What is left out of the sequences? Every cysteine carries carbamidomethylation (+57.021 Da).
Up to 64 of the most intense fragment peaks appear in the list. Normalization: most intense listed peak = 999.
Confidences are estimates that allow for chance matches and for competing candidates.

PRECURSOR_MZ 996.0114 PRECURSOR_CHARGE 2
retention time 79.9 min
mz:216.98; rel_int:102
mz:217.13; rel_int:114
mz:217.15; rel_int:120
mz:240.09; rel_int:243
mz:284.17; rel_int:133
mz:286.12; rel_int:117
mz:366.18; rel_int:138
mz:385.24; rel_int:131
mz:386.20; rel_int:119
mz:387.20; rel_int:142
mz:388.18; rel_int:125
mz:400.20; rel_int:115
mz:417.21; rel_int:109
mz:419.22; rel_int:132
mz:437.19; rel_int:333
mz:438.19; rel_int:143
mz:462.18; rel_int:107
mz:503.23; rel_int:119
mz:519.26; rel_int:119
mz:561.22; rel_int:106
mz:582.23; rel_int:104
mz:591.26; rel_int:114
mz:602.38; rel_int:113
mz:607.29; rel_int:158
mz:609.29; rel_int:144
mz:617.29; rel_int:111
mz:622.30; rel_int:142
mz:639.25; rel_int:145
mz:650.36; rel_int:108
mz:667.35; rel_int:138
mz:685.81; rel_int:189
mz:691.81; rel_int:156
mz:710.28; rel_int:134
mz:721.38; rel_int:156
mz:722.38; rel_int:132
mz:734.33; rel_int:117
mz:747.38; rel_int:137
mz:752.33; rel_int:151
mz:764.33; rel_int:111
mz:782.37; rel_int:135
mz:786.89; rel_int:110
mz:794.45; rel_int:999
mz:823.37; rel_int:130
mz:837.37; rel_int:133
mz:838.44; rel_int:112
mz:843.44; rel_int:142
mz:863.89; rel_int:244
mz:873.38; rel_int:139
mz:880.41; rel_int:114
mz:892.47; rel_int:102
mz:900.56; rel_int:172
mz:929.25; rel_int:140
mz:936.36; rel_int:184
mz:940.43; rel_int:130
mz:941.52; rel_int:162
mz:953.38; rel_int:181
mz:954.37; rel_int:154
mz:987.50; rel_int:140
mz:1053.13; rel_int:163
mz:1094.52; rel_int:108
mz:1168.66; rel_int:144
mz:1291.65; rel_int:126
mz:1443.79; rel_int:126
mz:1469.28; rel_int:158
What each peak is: 284.17 y2, 417.21 b4, 794.45 y7, 823.37 b7, 838.44 y14++, 941.52 y8, 987.50 precursor-NH3++, 1168.66 y10, 1443.79 y12
Top candidate: LMATMFQNLFPSINVHK
Chance of being right: 0.90
Also possible: none
Mods: none | Theoretical neutral mass: 1990.0169 Da | Precursor error: -4.3 ppm | Matched intensity: 21% | Backbone bonds with an ion: 7 of 16 | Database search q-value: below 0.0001 | Source protein: Suppressor of SWI4 1 homolog (PPAN, Q9NQ55) | Protein positions: 155-171 | Observed mass: 1990.008 Da | Residues whose order the peaks leave open: L1-A3, F6-Q7, N8-L9, P11-V15, H16-K17

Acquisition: Organism: Homo sapiens. Digestion enzyme: trypsin. MS/MS acquired on autoflex.